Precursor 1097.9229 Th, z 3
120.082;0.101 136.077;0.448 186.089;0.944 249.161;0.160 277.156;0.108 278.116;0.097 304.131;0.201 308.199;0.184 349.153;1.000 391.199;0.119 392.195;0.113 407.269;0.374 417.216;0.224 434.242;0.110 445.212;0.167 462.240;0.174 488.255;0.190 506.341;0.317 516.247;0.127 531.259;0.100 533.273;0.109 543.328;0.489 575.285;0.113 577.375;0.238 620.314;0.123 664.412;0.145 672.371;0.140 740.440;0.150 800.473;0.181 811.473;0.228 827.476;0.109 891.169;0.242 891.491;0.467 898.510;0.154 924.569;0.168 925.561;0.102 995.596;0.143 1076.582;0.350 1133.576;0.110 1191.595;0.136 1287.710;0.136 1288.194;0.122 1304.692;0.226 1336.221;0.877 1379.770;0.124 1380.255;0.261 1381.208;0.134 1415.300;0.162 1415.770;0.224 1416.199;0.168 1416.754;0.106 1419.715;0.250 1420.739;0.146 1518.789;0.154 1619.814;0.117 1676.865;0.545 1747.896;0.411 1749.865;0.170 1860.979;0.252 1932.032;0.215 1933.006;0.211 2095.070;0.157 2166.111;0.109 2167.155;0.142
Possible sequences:
1) ANYLASPPLVVAYALAGTVDIDFEKEPIGTR isolated at M+1 | high
Modifications: none | Monoisotopic mass: 3289.7234 Da | Intensity explained: 65% | Bonds covered: 21 of 30 | Neutral mass: 3290.747 Da (M+1 peak)
Fragment ions: immonium F 120.082 | immonium Y 136.077 | b2+ 186.089 | YL-CO internal 249.161 | YL internal 277.156 | NY internal 278.116 | PPL internal 308.199 | b3+ 349.153 | NYL internal 391.199 | PPLV internal 407.269 | a4+ 434.242 | b4-NH3+ 445.212 | b4+ 462.240 | b5-NH3+ 516.247 | b5+ 533.273 | y5+ 543.328 | PPLVVA internal 577.375 | b6+ 620.314 | y6+ 672.371 | y7+ 800.473 | y9+ 1076.582 | y10+ 1191.595 | y24++ 1287.710 | y11+ 1304.692 | y25++ 1336.221 | y26++ 1379.770 | y12+ 1419.715 | y13+ 1518.789 | y14+ 1619.814 | y15+ 1676.865 | y16+ 1747.896 | y17+ 1860.979 | y18+ 1932.032 | y19+ 2095.070 | y20+ 2166.111

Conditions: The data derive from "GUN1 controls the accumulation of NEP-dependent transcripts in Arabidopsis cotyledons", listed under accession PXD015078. The sample material stems from Arabidopsis thaliana. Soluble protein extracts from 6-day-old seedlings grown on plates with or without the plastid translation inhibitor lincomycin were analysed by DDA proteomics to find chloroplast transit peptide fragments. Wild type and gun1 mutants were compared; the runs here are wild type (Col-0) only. Recorded for this sample: strain: Col-0; genotype: wild type; material: seedlings (cotyledons); treatment: lincomycin; time: 6 days after sowing; extract: soluble protein fraction. The digest was prepared with trypsin. MS/MS acquired on Q Exactive.